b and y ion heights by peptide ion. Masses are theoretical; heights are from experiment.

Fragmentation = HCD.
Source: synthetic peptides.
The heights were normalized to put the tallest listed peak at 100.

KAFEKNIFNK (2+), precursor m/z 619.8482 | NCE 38
147.113 62 y1
200.139 52 b2
261.156 100 y2
347.208 19 b3
408.224 67 y3
476.250 33 b4
521.308 19 y4
555.801 5 y9 2+
604.345 48 b5
635.351 38 y5
718.388 19 b6
763.446 33 y6
831.472 19 b7
892.489 24 y7
978.541 14 b8
1039.557 19 y8
1110.594 24 y9

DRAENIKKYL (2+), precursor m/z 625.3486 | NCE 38
132.102 7 y1
272.135 9 b2
295.165 23 y2
343.172 4 b3
423.260 16 y3
472.215 19 b4
478.270 14 b8 2+
559.801 39 b9 2+
567.835 3 y9 2+
586.258 67 b5
699.342 41 b6
827.437 100 b7
955.532 22 b8

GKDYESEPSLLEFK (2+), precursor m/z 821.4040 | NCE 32
147.113 17 y1
186.124 44 b2
294.181 47 y2
301.151 42 b3
423.224 20 y3
464.214 16 b4
536.308 22 y4
593.257 14 b5
649.392 7 y5
680.289 4 b6
736.424 6 y6
792.893 4 y13 2+
809.331 18 b7
833.477 100 y7
962.519 14 y8
993.416 4 b9
1049.551 53 y9
1106.500 9 b10
1178.594 33 y10
1219.584 7 b11
1341.657 21 y11
1348.627 10 b12
1456.684 23 y12
1495.695 1 b13

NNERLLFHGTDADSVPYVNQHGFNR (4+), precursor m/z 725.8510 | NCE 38
175.119 32 y1
229.093 8 b2
289.162 9 y2
315.659 17 y5 2+
436.230 10 y3
436.710 11 y7 2+
486.244 11 y8 2+
493.252 96 y4
512.770 22 b8 2+
514.237 17 b4
541.281 19 b9 2+
557.269 3 b15 3+
567.776 8 y9 2+
591.804 14 b10 2+
616.302 21 y10 2+
627.321 18 b5
630.311 76 y5
649.318 69 b11 2+
684.836 27 b12 2+
740.405 54 b6
742.350 87 b13 2+
758.369 29 y6
785.866 54 b14 2+
835.400 12 b15 2+
872.412 75 y7
883.926 4 b16 2+
887.473 100 b7
971.481 35 y8
1024.532 32 b8
1134.544 19 y9
1231.597 65 y10
1483.692 4 b13
1570.724 3 b14

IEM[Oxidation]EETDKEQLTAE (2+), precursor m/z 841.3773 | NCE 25
148.060 58 y1
219.098 100 y2
243.134 46 b2
320.145 99 y3
390.169 48 b3
433.229 36 y4
519.212 27 b4
561.288 9 y5
625.266 89 b10 2+
646.796 13 y11 2+
648.255 39 b5
681.808 52 b11 2+
690.330 4 y6
720.314 21 y12 2+
732.332 91 b12 2+
749.302 17 b6
767.851 36 b13 2+
784.835 7 y13 2+
818.425 11 y7
864.329 20 b7
933.452 14 y8
992.424 7 b8
1034.500 32 y9
1121.467 20 b9
1163.543 16 y10
1249.525 44 b10
1292.585 19 y11
1362.609 56 b11
1439.621 10 y12
1463.657 15 b12
1534.694 1 b13

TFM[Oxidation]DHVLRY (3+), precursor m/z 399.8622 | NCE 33
182.081 8 y1
249.123 6 b2
324.626 1 b5 2+
338.182 24 y2
344.200 66 y5 2+
401.714 28 y6 2+
451.266 91 y3
475.232 68 y7 2+
508.753 2 b8 2+
548.766 52 y8 2+
550.335 100 y4
648.245 2 b5
687.394 61 y5
802.421 59 y6
949.456 4 y7

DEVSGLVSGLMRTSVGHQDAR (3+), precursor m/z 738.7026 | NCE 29
175.119 9 y1
245.077 63 b2
246.156 20 y2
344.145 15 b3
431.177 4 b4
601.283 6 b6
629.309 4 y11 2+
673.343 3 b13 2+
683.322 3 y6
685.852 3 y12 2+
714.362 19 y13 2+
757.878 44 y14 2+
807.412 48 y15 2+
863.433 4 b17 2+
863.954 13 y16 2+
892.465 39 y17 2+
927.462 7 b18 2+
935.981 100 y18 2+
984.976 3 b19 2+
985.515 26 y19 2+

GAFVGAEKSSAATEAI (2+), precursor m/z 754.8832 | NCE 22
132.102 12 y1
203.139 44 y2
276.134 58 b3
332.182 16 y3
375.203 42 b4
432.224 14 b5
433.229 20 y4
503.261 20 b6
504.266 12 y5
538.772 16 b12 2+
539.275 4 y11 2+
575.304 8 y6
589.296 30 b13 2+
617.320 8 y13 2+
632.304 18 b7
653.817 96 b14 2+
662.336 4 y7
689.336 100 b15 2+
690.854 4 y14 2+
749.368 4 y8
760.399 6 b8
847.431 8 b9
877.463 8 y9
934.463 10 b10
1005.500 22 b11
1006.505 20 y10
1076.537 40 b12
1077.542 26 y11
1134.564 48 y12
1177.585 24 b13
1233.632 6 y13
1306.627 22 b14
1377.664 8 b15

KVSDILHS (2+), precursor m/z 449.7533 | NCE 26
228.171 11 b2
243.109 58 y2
356.193 14 y3
397.232 43 b7 2+
430.230 6 b4
469.277 14 y4
543.314 8 b5
584.304 8 y5
656.398 43 b6
671.336 100 y6
770.404 59 y7